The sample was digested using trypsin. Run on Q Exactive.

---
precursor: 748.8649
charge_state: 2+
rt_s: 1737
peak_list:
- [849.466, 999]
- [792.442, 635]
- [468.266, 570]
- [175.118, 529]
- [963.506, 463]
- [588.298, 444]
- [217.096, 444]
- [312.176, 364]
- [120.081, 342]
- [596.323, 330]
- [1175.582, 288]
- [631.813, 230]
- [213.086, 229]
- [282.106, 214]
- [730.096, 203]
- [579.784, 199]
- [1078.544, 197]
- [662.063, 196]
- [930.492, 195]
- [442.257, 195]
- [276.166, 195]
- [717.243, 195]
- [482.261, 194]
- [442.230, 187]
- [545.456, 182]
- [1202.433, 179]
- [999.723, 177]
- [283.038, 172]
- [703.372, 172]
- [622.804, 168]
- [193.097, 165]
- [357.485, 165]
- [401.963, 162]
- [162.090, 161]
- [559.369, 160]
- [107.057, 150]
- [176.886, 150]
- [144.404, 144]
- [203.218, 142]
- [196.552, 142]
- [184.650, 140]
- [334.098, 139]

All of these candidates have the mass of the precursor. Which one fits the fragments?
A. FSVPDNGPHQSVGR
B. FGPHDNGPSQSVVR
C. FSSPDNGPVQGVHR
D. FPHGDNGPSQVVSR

The peptide is FSSPDNGPVQGVHR (C). Tally of matched b and y ions: 2 for A, 1 for B, 12 for C and 1 for D.

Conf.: secure
Assigned peaks: 120.081 (imm F), 175.118 (y1), 213.086 (int. PD), 217.096 (b2-H2O), 312.176 (y2), 468.266 (y4), 482.261 (y9++), 579.784 (y11-NH3++), 588.298 (y11++), 596.323 (y5), 622.804 (y12-H2O++), 631.813 (y12++), 792.442 (y7), 849.466 (y8), 963.506 (y9), 1078.544 (y10), 1175.582 (y11)